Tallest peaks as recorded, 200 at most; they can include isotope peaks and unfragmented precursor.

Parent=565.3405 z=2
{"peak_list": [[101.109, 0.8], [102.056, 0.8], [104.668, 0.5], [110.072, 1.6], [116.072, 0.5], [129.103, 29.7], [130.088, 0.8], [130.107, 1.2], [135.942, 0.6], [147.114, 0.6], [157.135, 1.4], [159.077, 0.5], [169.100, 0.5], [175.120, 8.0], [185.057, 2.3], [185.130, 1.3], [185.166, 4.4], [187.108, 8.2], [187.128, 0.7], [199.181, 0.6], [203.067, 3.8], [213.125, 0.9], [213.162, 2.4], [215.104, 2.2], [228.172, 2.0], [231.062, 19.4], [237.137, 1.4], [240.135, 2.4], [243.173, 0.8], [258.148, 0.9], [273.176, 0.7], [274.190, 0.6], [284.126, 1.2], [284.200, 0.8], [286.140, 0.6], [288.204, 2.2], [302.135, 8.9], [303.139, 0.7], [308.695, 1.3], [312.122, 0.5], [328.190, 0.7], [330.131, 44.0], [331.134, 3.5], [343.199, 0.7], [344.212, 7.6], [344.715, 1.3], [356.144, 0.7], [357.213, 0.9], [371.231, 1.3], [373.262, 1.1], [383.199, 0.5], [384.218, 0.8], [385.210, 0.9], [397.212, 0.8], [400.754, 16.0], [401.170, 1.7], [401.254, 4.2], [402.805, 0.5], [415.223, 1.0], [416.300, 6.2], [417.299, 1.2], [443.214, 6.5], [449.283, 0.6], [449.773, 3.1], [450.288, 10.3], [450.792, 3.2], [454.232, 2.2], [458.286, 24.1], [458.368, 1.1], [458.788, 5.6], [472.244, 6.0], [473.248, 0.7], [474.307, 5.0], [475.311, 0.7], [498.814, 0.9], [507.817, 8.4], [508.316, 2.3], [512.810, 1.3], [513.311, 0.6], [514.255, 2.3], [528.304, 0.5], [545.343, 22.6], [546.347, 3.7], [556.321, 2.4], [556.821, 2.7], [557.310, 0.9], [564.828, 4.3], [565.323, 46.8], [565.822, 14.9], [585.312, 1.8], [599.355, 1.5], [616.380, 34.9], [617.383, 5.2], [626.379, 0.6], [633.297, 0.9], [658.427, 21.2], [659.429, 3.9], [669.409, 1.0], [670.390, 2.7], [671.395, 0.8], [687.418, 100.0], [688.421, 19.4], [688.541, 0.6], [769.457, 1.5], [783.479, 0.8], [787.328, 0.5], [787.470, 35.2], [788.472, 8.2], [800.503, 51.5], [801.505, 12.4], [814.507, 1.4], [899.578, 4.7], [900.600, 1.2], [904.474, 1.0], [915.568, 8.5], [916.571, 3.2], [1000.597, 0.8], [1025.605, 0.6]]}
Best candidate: DVKELATVVR - 0.90
Mods: none
Molecular formula: C49H88N14O16
Calculated monoisotopic mass: 1128.6503 Da
Precursor mass error: +14.3 ppm
Share of listed intensity explained: 27%
Source protein: Acetolactate synthase (ilvB-2, Q3V892)
Position in protein: 133-142
Taxon: Nitratidesulfovibrio vulgaris
Measured neutral mass: 1128.666 Da
Order taken from the database: none
Assigned peaks: 101.109 is immonium K, 102.056 is immonium E, 175.120 is y1, 187.108 is a2, 215.104 is b2, 273.176 is y5 2+, 274.190 is y2, 343.199 is b3, 357.213 is internal VKE, 371.231 is internal KEL, 373.262 is y3, 415.223 is internal ELAT, 449.283 is y8-H2O 2+, 449.773 is y8-NH3 2+, 454.232 is b4-H2O, 458.286 is y8 2+, 458.788 is y8 2+ M+1, 472.244 is b4, 473.248 is b4 M+1, 474.307 is y4, 475.311 is y4 M+1, 498.814 is y9-H2O 2+, 507.817 is y9 2+, 508.316 is y9 2+ M+1, 545.343 is y5, 546.347 is y5 M+1, 556.321 is prec-H2O 2+, 556.821 is prec-NH3 2+, 658.427 is y6, 659.429 is y6 M+1, 769.457 is y7-H2O, 787.470 is y7, 788.472 is y7 M+1, 915.568 is y8, 916.571 is y8 M+1

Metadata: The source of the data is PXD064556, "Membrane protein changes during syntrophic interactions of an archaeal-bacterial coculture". Species listed for the study: Nitratidesulfovibrio vulgaris str. Hildenborough and Methanococcus maripaludis S2. Enzyme used for proteolysis: trypsin. Note that the data were acquired on Orbitrap Exploris 480 with HCD fragmentation.